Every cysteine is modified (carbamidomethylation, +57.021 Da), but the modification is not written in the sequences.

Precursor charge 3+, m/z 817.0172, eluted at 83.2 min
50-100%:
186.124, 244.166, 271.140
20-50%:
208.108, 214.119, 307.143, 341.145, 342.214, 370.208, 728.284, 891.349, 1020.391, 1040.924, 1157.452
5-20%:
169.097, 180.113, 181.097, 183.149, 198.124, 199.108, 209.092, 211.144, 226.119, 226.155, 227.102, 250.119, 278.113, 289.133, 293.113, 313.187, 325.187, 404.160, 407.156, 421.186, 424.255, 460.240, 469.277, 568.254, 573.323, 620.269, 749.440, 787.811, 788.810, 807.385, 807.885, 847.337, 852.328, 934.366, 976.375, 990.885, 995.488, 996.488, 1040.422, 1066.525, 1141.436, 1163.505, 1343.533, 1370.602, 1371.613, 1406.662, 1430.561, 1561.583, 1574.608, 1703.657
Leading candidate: GVNVVNYEGSSWHEYCFNCK
Match confidence: near certain
Formula: C107H149N29O34S2; Theoretical neutral mass: 2448.0263 Da; Mass error: +1.4 ppm; Intensity explained: 45%; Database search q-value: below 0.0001; Source protein: Four and a half LIM domains protein 1 (LOC127364302, A0A8P4JZM0); Protein positions: 261-280
Assigned peaks: 271.14 [b3], 289.13 [y2-H2O], 307.14 [y2], 313.19 [internal-VNV], 342.21 [a4], 370.21 [b4], 404.16 [y3-NH3], 407.16 [internal-NYE], 421.19 [y3], 469.28 [b5], 568.25 [y4], 728.28 [y5], 787.81 [y12++], 852.33 [y13++], 891.35 [y6], 990.89 [y15++], 1020.39 [y7], 1040.42 [y16++], 1040.92 [y16++ isotope], 1157.45 [y8], 1343.53 [y9], 1430.56 [y10], 1574.61 [y12], 1703.66 [y13]
Probably mixed in: QPPENAMQYLTDPK/2 at m/z 816.39, with 226.12 [b2], 244.17 [y2], 460.24 [y4], 573.32 [y5], 995.49 [y8], 1066.53 [y9], 1406.66 [y12]

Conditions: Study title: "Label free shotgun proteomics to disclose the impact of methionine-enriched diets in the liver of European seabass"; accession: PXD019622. The sample originates from Dicentrarchus labrax. Recorded for this sample: material: liver; time: 85 days of feeding. The peptides result from digestion with trypsin. Source instrument: Q Exactive.